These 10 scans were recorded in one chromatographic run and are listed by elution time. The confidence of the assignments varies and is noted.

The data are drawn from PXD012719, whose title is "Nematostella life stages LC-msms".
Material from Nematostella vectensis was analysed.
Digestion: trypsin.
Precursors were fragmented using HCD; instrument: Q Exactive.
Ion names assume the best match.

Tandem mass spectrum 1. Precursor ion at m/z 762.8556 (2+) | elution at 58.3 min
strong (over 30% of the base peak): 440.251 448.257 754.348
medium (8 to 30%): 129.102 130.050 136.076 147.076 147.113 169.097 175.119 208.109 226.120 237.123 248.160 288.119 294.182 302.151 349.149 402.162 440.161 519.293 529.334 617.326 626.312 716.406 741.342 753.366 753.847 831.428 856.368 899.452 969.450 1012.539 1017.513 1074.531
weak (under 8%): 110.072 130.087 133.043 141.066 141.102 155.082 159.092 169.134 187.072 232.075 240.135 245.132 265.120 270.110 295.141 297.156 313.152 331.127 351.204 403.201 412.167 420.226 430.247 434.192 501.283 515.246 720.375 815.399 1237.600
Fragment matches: none made
Candidate: no reliable match

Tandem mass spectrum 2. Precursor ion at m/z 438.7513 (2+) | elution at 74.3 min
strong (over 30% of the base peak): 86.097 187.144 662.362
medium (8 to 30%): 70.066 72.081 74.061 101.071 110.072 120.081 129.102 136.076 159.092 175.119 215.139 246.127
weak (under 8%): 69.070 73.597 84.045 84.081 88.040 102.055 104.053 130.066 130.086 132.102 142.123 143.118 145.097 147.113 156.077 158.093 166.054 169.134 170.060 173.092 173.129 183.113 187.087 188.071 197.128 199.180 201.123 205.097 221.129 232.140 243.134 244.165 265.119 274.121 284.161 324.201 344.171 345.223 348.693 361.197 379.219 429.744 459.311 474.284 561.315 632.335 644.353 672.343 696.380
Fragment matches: y1 +R (175.119) | y2 +W (361.197) | y3 +L (474.284) | y4 +S (561.315) | y5 +T (662.362) | b2 +TI (215.139) | y1-NH3 (158.093) | y2-NH3 (344.171) | y5-H2O (644.353) | y6-H2O 2+ (379.219) | b2-H2O (197.128) | a1 (74.061) | a2 (187.144) | parent-H2O 2+ (429.744) | SL-CO internal (173.129) | SL-H2O internal (183.113) | SL internal (201.123) | L/I immonium (86.097) | W immonium (159.092)
Candidate: TITSLWR
Assignment confidence: 0.85

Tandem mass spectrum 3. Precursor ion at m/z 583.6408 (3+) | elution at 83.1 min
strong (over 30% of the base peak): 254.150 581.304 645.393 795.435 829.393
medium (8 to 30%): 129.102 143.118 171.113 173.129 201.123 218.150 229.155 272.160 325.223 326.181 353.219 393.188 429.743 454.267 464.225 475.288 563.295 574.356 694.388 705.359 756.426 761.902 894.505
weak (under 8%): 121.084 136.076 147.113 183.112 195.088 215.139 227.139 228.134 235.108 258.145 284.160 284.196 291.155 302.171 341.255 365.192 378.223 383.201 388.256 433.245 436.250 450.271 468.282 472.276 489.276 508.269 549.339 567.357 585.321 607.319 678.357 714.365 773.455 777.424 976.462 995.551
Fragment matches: y1 +K (147.113) | y2 +A (218.150) | y4 +GL (388.256) | y5 +S (475.288) | y6 +V (574.356) | y7 +A (645.393) | y8 +Q (773.455) | b3 +KVI (341.255) | b5 +DE (585.321) | b6 +E (714.365) | b7 +D (829.393) | b8 +F (976.462) | y1-H2O (129.102) | y2-NH3 (201.123) | y8-NH3 (756.426) | y8-H2O 2+ (378.223) | b5-H2O 2+ (284.160) | AVS internal (258.145)
Candidate: KVIDEEDFQAVSGLAK
Assignment confidence: 0.99

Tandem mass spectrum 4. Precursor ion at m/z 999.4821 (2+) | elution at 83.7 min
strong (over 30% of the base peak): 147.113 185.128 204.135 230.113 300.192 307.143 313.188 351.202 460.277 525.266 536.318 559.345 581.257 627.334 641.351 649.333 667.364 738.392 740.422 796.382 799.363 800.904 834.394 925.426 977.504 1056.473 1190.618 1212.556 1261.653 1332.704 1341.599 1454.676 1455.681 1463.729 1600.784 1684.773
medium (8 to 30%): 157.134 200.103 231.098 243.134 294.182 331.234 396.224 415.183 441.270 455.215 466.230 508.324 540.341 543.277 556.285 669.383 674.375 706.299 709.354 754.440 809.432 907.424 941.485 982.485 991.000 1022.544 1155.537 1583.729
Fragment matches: none made
Candidate: none found

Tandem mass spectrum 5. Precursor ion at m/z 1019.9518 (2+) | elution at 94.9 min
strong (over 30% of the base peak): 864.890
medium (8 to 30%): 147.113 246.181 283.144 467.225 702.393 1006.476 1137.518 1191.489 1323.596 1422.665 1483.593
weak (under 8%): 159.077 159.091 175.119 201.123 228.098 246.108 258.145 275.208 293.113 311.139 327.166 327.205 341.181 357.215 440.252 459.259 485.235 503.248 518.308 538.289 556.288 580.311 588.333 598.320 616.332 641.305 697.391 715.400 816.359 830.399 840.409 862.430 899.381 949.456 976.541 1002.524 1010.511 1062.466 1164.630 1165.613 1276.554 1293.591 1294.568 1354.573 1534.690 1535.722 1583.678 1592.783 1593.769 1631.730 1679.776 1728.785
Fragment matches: y1 +K (147.113) | y2 +V (246.181) | y4 +YE (538.289) | y6 +YE (830.399) | y12 (1534.690) | y13 +P (1631.730) | y13 2+ (816.359) | y14 +P (1728.785) | y14 2+ (864.890) | b2 +YF (311.139) | y3-H2O (357.215) | b9-H2O (1062.466) | b10-H2O (1191.489) | b11-H2O (1354.573) | b12-H2O (1483.593) | a2 (283.144) | EY internal (293.113) | PPGNFQ internal (641.305)
Candidate: YFPPGNFQEEYEYEVK
Assignment confidence: 0.90

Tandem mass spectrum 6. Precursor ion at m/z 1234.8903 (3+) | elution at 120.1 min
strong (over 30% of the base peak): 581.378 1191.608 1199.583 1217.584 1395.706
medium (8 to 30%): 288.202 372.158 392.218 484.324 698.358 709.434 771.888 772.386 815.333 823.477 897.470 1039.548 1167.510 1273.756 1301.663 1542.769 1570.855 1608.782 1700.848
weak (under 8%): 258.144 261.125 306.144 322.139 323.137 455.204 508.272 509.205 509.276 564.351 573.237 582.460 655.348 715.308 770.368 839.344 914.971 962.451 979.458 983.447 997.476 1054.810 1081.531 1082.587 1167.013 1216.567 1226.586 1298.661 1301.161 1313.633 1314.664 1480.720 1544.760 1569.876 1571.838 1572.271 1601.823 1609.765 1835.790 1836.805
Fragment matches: none made
Candidate: not identified

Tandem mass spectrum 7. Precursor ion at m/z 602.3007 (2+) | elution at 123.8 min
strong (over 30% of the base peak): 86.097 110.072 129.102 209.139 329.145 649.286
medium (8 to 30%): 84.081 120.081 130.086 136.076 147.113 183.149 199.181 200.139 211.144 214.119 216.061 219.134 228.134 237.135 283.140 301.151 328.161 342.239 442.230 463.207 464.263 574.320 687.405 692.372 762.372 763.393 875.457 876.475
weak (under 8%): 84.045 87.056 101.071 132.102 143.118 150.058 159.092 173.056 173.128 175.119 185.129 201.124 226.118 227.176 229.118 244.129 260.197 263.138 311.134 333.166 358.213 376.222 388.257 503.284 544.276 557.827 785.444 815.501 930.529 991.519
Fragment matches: none made
Candidate: none found

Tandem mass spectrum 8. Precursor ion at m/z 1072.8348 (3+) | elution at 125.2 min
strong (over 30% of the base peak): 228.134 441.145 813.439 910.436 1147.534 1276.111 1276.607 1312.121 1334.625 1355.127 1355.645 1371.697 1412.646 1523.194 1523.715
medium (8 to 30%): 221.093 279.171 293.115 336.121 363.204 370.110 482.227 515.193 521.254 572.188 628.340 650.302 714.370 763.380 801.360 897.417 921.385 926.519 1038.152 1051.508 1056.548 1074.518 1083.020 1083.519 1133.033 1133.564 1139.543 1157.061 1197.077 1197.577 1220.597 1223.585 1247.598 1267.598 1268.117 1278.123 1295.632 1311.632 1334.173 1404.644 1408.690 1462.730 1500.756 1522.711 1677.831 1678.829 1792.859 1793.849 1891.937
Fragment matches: none made
Candidate: not identified

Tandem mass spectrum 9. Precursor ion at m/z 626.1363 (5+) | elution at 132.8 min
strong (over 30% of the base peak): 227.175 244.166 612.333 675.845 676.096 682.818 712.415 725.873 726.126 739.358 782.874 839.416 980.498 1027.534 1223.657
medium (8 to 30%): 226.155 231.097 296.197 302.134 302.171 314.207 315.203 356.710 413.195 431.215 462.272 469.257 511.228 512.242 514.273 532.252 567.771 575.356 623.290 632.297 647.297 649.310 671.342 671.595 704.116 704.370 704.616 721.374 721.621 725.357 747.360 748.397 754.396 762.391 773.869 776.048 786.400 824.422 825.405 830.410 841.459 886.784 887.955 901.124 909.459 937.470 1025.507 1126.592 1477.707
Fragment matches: y2 +PK (244.166) | y3 +A (315.203) | y4 +F (462.272) | y5 +I (575.356) | y6 +H (712.415) | y6 2+ (356.710) | y7 +E (841.459) | y8 +W (1027.534) | y8 2+ (514.273) | y10 +PV (1223.657) | y10 2+ (612.333) | y20 3+ (786.400) | b2 +LL (227.175) | b3 +S (314.207) | y2-H2O (226.155) | b3-H2O (296.197) | TEA internal (302.134) | SLT internal (302.171) | SLTE internal (431.215) | HIFA internal (469.257) | PVWEH internal (649.310) | PVWEHI internal (762.391)
Candidate: LLSLTELC[Carbamidomethyl]HAITHTEAIPVWEHIFAPK
Assignment confidence: 0.99

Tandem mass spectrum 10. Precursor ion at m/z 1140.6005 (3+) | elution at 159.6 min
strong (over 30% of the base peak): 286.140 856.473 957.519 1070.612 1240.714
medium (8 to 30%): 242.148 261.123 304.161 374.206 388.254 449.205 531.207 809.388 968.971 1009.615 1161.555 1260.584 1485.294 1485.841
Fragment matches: none made
Candidate: none found